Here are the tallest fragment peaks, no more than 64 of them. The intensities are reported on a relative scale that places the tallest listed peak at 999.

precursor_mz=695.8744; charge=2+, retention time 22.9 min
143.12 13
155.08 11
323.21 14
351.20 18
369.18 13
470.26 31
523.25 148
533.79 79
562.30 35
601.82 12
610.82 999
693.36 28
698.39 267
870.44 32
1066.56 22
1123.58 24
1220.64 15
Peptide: GLPGPVGDPGPKGSR (good)
Monoisotopic mass: 1389.7365 Da; Matched intensity: 97%; Bond coverage: 5 of 14; Observed mass: 1389.734 Da; Order not fixed by the main ion series: G1-L2, P5-V6, G7-D8, P9-R15
Peaks accounted for: 143.12 [a2], 155.08 [PG internal], 351.20 [PGPV internal], 369.18 [PVGD internal], 523.25 [PGPVGD internal], 533.79 [y11++], 562.30 [y12++], 601.82 [y13-H2O++], 610.82 [y13++], 693.36 [b8], 698.39 [y7], 870.44 [y9], 1066.56 [y11], 1123.58 [y12], 1220.64 [y13]

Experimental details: How were the ions fragmented? By HCD. Sample: chemically synthesised peptides.